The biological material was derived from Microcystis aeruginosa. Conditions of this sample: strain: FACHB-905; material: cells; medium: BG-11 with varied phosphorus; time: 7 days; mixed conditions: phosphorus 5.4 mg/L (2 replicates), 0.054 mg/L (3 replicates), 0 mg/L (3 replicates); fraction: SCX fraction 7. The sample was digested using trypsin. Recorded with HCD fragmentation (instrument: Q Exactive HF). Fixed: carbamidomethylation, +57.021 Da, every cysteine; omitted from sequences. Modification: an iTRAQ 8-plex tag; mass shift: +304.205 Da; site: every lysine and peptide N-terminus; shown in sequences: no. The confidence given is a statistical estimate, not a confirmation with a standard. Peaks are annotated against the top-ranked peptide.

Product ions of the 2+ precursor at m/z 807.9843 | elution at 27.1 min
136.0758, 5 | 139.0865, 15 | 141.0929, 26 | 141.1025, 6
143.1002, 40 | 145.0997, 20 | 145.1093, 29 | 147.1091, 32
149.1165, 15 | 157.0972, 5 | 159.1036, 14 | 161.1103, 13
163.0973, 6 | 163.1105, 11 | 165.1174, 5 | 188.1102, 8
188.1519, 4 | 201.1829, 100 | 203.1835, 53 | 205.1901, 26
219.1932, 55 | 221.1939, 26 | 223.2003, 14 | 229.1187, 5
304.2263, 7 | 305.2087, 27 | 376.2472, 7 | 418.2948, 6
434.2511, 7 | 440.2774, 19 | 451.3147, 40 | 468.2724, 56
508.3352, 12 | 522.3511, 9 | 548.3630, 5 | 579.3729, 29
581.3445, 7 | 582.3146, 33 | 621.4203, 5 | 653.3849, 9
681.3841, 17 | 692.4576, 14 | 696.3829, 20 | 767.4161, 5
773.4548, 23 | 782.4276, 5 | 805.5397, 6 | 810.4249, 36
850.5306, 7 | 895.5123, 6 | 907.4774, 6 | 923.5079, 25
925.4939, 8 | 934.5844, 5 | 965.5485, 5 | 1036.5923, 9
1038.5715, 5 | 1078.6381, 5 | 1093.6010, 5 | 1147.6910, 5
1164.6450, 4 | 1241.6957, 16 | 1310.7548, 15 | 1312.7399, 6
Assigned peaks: y(1) +K = 451.3147 | y(2) +A = 522.3511 | y(3) +G = 579.3729 | y(4) +I = 692.4576 | y(5) +L = 805.5397 | y(6) +E = 934.5844 | y(8) +NV = 1147.6910 | b(1) +Y = 468.2724 | b(2) +N = 582.3146 | b(3) +V = 681.3841 | b(4) +E = 810.4249 | b(5) +L = 923.5079 | b(6) +I = 1036.5923 | b(8) +GA = 1164.6450 | a(1) = 440.2774 | a(3) = 653.3849 | a(4) = 782.4276 | a(5) = 895.5123 | imm. Y = 136.0758 | intact tag = 305.2087
Candidates: {"YNVELIGAK": "almost certain"}
Mods: only the fixed ones | Chemical formula: C60[13C]14H123N17[15N]2O20 | Intensity explained: 34% | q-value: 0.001 | From protein: Carbamoyl phosphate synthase large chain (pyrA, B0JWX7) | Stretches of unproven order: none